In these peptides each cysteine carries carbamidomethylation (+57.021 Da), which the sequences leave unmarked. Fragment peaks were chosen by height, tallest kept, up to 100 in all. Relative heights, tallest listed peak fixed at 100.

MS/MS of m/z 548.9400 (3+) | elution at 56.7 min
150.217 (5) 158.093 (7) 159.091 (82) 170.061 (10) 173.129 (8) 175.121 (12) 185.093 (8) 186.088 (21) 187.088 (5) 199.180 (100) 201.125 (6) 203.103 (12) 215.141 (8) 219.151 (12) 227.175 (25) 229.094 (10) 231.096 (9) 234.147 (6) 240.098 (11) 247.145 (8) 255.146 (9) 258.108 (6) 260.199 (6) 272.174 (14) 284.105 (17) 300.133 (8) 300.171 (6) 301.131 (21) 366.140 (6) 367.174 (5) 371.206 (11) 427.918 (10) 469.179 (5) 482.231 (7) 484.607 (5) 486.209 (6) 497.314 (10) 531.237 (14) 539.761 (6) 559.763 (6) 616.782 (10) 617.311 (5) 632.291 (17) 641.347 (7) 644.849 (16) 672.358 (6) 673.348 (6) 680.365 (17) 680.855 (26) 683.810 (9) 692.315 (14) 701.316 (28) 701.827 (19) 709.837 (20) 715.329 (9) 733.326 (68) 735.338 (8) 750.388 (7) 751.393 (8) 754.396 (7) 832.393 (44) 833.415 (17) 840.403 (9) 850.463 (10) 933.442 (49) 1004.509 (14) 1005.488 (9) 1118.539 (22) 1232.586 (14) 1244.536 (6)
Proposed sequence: LLWNNATVTTCHSK
Match confidence: almost certain
Modifications: only the fixed ones | Precursor mass error: -6.6 ppm | Share of listed intensity explained: 63% | Backbone bonds with an ion: 11 of 13 | Precursor neutral mass: 1643.798 Da | Specificity: one end was not made by the enzyme | Stretches of unproven order: S13-K14
Peak identities: 158.093 is int NA-CO, 159.091 is imm. W, 173.129 is int TV-CO, 185.093 is int TT-H2O, 186.088 is int NA, 199.180 is a2, 201.125 is int TV, 203.103 is int TT, 227.175 is b2, 229.094 is int NN, 234.147 is y2, 300.133 is int NNA, 300.171 is int LW, 301.131 is int WN, 367.174 is y6²⁺, 371.206 is y3, 531.237 is y4, 559.763 is y10²⁺, 616.782 is y11²⁺, 632.291 is y5, 641.347 is b5, 701.316 is y12-NH3²⁺, 709.837 is y12²⁺, 715.329 is y6-H2O, 733.326 is y6, 832.393 is y7, 933.442 is y8, 1004.509 is y9, 1118.539 is y10, 1232.586 is y11

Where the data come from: Organism of origin: Cricetulus griseus. Conditions of this sample: strain: CHO-K1 (monoclonal antibody producing); material: cells; medium: SFM-II; treatment: temperature shift to 31 °C. Proteins were cut into peptides with trypsin. Acquisition: HCD on Orbitrap Eclipse.